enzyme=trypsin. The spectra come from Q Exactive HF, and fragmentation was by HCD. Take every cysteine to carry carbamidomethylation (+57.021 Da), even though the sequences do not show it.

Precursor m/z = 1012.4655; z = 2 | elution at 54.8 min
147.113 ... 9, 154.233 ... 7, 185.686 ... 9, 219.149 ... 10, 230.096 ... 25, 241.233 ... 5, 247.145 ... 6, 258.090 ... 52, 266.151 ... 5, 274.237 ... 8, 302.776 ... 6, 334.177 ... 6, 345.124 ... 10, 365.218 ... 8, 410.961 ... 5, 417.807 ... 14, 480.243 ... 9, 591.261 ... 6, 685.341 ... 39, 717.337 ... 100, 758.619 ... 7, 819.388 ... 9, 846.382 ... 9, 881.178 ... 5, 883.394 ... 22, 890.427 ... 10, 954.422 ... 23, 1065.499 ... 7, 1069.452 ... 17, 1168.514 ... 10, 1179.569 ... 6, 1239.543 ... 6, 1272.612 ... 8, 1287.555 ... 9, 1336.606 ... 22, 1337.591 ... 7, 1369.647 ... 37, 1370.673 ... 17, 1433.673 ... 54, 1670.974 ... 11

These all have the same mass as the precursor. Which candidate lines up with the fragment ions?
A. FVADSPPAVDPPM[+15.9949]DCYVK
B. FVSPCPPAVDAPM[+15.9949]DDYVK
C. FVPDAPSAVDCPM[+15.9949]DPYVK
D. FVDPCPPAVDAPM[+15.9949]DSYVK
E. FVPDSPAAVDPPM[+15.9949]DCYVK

Choice B, FVSPCPPAVDAPM[+15.9949]DDYVK. The matched b and y ions number 3 for A, 12 for B, 3 for C, 2 for D and 3 for E.

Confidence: near certain, 99%
What each peak is:
147.113 y1+
219.149 a2+
230.096 int. PC-CO
247.145 b2+
258.090 int. PC
266.151 int. PPA
334.177 b3+
345.124 int. SPC
365.218 int. PPAV
480.243 int. PPAVD
591.261 b5+
685.341 y13-CH4SO++
717.337 y13++
819.388 y7-CH4SO+
883.394 y7+
890.427 y8-CH4SO+
954.422 y8+
1069.452 y9+
1168.514 y10+
1239.543 y11+
1272.612 y12-CH4SO+
1336.606 y12+
1433.673 y13+